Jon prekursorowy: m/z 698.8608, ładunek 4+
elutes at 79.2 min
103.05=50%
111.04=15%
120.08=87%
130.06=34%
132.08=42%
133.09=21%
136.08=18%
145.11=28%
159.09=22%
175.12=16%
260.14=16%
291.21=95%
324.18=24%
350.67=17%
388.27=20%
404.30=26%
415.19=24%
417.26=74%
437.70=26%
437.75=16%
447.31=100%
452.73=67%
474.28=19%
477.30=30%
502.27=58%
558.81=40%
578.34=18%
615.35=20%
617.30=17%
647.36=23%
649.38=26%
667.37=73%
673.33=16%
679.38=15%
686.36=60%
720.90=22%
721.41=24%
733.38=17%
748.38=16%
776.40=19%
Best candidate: [iTRAQ4plex]-DK[Glutaryl]DQEVLLQTFLDDASPGDK[iTRAQ4plex]R
Probability: 35%
Could also be: n/a
Neutral mass: 2791.414 Da
Peak identities: 120.08 = imm F, 145.11 = whole tag, 175.12 = y1, 260.14 = b1, 437.70 = b5²⁺, 437.75 = y7²⁺, 447.31 = y2, 502.27 = b2, 617.30 = b3, 733.38 = y12²⁺

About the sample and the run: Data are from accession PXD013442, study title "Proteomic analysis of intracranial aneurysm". Species sampled: Homo sapiens. Pooled tissue disrupted in liquid nitrogen, lysed in 0.5% SDS/100 mM TEAB, BCA assay; serum pooled and depleted with MARS-14 column; iTRAQ labelling; LC-MS/MS on LTQ Orbitrap. Cleaved with trypsin. Spectra from LTQ Orbitrap, fragmentation method HCD.